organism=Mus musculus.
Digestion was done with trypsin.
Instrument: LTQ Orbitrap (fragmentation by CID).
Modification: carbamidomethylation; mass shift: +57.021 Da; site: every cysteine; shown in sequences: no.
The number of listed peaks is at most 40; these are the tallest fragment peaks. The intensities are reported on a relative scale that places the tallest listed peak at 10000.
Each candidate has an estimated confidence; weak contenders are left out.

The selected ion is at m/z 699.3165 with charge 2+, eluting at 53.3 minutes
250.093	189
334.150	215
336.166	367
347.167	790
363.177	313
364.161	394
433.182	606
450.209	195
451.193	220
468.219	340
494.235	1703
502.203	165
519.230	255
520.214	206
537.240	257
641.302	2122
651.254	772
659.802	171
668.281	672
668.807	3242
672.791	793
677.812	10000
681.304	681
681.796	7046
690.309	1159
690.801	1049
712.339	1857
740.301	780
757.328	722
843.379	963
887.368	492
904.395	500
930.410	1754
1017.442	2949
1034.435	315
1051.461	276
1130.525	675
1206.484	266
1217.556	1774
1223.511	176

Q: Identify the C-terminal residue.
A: R, that is, arginine.

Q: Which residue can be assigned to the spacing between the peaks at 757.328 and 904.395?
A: The distance between the peaks is 147.067, which fits the residue mass of phenylalanine (F), 147.068.

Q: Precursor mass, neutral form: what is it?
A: Neutral mass = 2 × (m/z − 1.00728) = 1396.618 Da.

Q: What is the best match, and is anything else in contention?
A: (+43.01)-HSLSSMAFFGDR
Conf.: 90%
Next best: none close

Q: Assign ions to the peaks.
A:
250.093: b(2)-H2O
347.167: y(3)
363.177: b(3)-H2O
450.209: b(4)-H2O
468.219: b(4)
494.235: y(4)
537.240: b(5)-H2O
641.302: y(5)
668.281: b(6)-H2O
690.309: precursor-H2O 2+
690.801: precursor-NH3 2+
712.339: y(6)
757.328: b(7)
843.379: y(7)
904.395: b(8)
930.410: y(8)
1017.442: y(9)
1051.461: b(9)
1130.525: y(10)
1217.556: y(11)
1223.511: b(11)

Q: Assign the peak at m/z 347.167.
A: Assignment for m/z 347.167: y(3), i.e. the last 3 residues (GDR), charge 1+.

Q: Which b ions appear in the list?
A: b4, b7, b8, b9 and b11.

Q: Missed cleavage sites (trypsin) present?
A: No site was missed.